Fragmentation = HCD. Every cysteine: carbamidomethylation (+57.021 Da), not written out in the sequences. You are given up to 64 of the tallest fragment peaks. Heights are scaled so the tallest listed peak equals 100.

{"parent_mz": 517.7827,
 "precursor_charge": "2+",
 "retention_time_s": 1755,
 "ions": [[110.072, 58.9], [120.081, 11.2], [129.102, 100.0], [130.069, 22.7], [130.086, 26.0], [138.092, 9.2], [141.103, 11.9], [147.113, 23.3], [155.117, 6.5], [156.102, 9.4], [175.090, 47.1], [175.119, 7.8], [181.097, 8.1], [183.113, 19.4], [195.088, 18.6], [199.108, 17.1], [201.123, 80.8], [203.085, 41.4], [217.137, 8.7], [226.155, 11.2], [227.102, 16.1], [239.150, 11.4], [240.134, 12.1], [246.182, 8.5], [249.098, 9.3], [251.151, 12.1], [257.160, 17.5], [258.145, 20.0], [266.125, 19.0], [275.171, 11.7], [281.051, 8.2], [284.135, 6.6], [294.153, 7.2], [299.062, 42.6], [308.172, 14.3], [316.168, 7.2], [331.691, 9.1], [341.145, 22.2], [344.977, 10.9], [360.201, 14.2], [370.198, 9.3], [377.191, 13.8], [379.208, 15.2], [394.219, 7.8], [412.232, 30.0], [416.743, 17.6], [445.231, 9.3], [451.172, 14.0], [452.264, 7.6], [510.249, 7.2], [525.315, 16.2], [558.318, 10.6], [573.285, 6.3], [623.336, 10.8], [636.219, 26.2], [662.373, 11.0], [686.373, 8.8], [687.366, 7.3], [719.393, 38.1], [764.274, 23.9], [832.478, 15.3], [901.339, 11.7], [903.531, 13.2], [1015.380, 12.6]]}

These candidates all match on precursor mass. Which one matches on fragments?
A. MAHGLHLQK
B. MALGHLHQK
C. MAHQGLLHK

(B)

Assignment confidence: secure
Labelled peaks: 110.07 = immonium H, 129.10 = y1-18, 130.09 = y1-17, 147.11 = y1, 175.09 = a2, 203.09 = b2, 257.16 = y2-18, 258.15 = y2-17, 275.17 = y2, 308.17 = internal LGH, 316.17 = b3, 331.69 = y5^2+, 360.20 = y6^2+, 379.21 = internal LHQ, 394.22 = y3-18, 412.23 = y3, 416.74 = y7^2+, 445.23 = internal GHLH, 452.26 = y8^2+, 510.25 = b5, 525.32 = y4, 623.34 = b6, 662.37 = y5, 719.39 = y6, 832.48 = y7